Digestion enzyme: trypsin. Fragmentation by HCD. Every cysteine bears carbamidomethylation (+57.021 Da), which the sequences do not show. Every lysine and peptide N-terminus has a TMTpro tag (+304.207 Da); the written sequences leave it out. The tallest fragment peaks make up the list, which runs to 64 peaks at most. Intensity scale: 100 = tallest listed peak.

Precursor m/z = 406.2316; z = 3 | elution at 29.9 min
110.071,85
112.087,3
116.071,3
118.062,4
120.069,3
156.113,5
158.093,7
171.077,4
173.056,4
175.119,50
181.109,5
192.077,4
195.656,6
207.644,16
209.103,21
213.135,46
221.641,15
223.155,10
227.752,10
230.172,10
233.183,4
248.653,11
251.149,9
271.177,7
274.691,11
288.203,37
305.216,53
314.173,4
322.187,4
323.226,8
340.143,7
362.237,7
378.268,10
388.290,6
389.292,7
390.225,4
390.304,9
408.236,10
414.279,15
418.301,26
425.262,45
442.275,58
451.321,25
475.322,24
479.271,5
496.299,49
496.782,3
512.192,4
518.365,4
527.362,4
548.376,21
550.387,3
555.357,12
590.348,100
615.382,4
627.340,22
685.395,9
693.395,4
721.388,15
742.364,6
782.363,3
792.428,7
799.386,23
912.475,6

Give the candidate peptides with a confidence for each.
LGDMAHIR
ID confidence: very high, 99%

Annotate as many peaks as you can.
110.071 = imm H, 112.087 = imm R-NH3, 158.093 = y1-NH3, 173.056 = int GD, 175.119 = y1, 181.109 = int AH-CO, 209.103 = int AH, 213.135 = y3(2+), 223.155 = int HI-CO, 248.653 = y4(2+), 251.149 = int HI, 271.177 = y2-NH3, 288.203 = y2, 305.216 = intact tag, 314.173 = y5(2+), 322.187 = int AHI, 340.143 = int MAH, 390.304 = a1, 408.236 = y3-NH3, 418.301 = b1, 425.262 = y3, 475.322 = b2, 479.271 = y4-NH3, 496.299 = y4, 590.348 = b3, 627.340 = y5, 693.395 = a4, 721.388 = b4, 742.364 = y6, 782.363 = y7-NH3, 792.428 = b5, 799.386 = y7

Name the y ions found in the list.
y1, y2, y3, y4, y5, y6 and y7.

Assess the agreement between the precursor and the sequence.
Taking 406.2312 as the calculated m/z, the error equals +0.9 ppm.